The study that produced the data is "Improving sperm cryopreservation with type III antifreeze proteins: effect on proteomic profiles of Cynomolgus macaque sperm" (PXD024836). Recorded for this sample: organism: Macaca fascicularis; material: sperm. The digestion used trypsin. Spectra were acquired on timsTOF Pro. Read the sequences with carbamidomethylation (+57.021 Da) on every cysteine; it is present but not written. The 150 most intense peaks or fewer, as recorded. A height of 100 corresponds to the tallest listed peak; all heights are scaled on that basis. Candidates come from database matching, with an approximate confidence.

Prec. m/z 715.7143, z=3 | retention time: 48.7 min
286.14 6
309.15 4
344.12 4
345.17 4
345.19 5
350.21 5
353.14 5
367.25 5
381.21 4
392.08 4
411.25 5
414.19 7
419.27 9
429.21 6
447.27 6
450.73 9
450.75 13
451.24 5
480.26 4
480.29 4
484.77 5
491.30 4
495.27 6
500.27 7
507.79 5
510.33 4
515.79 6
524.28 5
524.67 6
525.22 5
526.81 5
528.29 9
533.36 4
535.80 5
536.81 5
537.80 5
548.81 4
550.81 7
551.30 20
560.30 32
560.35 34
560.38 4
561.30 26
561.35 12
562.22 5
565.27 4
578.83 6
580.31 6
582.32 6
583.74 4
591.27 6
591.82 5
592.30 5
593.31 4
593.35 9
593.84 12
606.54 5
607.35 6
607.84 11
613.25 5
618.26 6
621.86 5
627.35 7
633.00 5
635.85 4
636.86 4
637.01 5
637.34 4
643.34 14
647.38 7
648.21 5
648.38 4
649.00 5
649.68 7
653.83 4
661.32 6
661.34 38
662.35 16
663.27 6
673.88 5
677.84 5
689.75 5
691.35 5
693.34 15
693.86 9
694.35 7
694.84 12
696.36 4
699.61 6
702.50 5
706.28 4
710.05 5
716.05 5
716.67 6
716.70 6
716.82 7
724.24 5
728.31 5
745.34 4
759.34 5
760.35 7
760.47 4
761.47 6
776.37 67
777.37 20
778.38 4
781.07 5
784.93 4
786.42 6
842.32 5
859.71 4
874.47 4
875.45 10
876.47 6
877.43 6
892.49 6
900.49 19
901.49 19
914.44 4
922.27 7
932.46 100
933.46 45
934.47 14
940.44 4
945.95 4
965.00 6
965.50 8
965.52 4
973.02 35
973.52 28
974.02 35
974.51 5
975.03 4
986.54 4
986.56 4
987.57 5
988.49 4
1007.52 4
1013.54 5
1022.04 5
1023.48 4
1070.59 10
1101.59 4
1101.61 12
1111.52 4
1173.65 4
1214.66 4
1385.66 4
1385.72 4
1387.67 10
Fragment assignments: {"560.30": "y5", "661.34": "y6", "776.37": "y7", "875.45": "y8", "932.46": "y9", "580.31": "y11^2+", "1385.66": "y13", "693.34": "y13^2+", "973.02": "y18^2+", "411.25": "b4", "510.33": "b5", "647.38": "b6", "760.47": "b7", "986.56": "b9", "550.81": "b10^2+", "607.35": "b11^2+", "635.85": "b12^2+", "892.49": "b17^2+", "345.17": "y3-17", "643.34": "y6-18", "759.34": "y7-17", "429.21": "y8-18^2+", "914.44": "y9-18", "1007.52": "y19-18^2+", "484.77": "b9-18^2+", "627.35": "b12-17^2+", "784.93": "b15-17^2+", "710.05": "p-17^3+", "447.27": "internal-PIVH", "662.35": "y6 iso1", "777.37": "y7 iso1", "933.46": "y9 iso1", "934.47": "y9 iso2", "973.52": "y18^2+ iso1", "974.02": "y18^2+ iso2", "987.57": "b9 iso1"}
Assignment: LSPIVHLPENIGVDTPTQSK
Probability correct: 99%
Not ruled out: none close
Elemental formula: C95H157N25O31
Monoisotopic mass: 2144.1477 Da
Precursor error: -12.4 ppm
Bond coverage: 13 of 19
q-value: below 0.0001
Residues the ladder does not order: L1-S2, P3-I4, P8-E9, P16-T17, Q18-K20